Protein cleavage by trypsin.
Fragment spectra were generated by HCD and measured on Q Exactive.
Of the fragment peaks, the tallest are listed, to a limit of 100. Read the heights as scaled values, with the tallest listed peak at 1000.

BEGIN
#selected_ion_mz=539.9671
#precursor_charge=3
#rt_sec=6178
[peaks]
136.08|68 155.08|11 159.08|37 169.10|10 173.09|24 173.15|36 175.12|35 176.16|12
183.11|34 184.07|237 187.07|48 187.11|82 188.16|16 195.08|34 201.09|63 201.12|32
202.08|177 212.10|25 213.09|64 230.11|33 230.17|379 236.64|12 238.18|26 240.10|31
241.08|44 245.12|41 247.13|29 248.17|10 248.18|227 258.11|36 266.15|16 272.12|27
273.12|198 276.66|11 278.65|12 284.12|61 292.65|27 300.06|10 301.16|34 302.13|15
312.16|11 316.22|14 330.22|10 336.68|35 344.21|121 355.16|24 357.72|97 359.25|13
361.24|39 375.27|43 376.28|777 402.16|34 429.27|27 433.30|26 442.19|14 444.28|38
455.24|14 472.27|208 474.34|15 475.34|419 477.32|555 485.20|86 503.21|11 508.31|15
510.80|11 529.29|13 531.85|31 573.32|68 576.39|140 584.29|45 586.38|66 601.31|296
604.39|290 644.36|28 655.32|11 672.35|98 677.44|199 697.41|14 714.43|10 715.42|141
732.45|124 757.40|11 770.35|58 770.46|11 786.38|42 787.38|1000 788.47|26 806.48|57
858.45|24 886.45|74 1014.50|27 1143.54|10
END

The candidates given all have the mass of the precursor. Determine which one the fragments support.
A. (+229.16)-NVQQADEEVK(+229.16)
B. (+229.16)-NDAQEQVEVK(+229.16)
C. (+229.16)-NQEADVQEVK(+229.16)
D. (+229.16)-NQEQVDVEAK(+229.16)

Pick C, (+229.16)-NQEADVQEVK(+229.16). Ion matches (b and y): 7 for A, 8 for B, 13 for C and 4 for D.

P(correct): 99%
Ions assigned: b5 at 787.38 | y1 at 376.28 | y2 at 475.34 | cleaved tag at 230.17 | b3 at 601.31 | y3 at 604.39 | b2 at 472.27 | y4-NH3 at 715.42 | y4 at 732.45 | b1 at 344.21 | b4 at 672.35 | y4-H2O²⁺ at 357.72 | b6 at 886.45 | a3 at 573.32 | y3-H2O at 586.38 | int. EA at 201.09 | b5-NH3 at 770.35 | int. AD at 187.07 | b3-NH3 at 584.29 | a2 at 444.28 | int. AD-CO at 159.08 | int. QE at 258.11 | int. QE-CO at 230.11 | int. QE-H2O at 240.10 | a4 at 644.36 | b7 at 1014.50 | y2²⁺ at 238.18 | a6 at 858.45 | int. EA-CO at 173.09 | b2-NH3 at 455.24 | a1 at 316.22 | y1-NH3 at 359.25 | b4-NH3 at 655.32 | y4-H2O at 714.43 | b8 at 1143.54